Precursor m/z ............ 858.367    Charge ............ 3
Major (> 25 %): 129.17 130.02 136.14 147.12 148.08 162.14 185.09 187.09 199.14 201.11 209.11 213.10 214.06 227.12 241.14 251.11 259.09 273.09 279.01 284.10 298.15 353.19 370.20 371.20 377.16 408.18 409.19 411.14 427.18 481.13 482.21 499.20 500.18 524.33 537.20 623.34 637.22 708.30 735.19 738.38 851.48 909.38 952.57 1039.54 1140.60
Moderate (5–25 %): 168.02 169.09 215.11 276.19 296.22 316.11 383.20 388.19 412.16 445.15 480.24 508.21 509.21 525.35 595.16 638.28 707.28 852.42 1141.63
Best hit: EPSGQPEDS[Phospho]PEAETSTLDVFTEK [confident]
Modifications: phosphorylation on S9; Elemental formula: C105H162N25O48P; Calculated mass: 2572.0742 Da; Matched intensity: 34%; Cleavages seen: 13 of 22
Peak assignments:
m/z 147.12: y1
m/z 199.14: a2
m/z 209.11: b2-H2O
m/z 227.12: b2
m/z 276.19: y2
m/z 296.22: b3-H2O
m/z 353.19: b4-H2O
m/z 377.16: y3
m/z 499.20: b5
m/z 524.33: y4
m/z 525.35: y4 isotope
m/z 623.34: y5
m/z 707.28: b7-H2O
m/z 708.30: b13-H2O++ or b7-NH3
m/z 735.19: y13++
m/z 738.38: y6
m/z 851.48: y7
m/z 909.38: b9-H3PO4 or b17-H2O++
m/z 952.57: y8
m/z 1039.54: y9
m/z 1140.60: y10
m/z 1141.63: y10 isotope

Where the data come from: The sample was obtained from Mus musculus. Instrument of acquisition: Orbitrap Fusion Lumos. Fragments were measured at unit resolution, so match them within 0.5 m/z.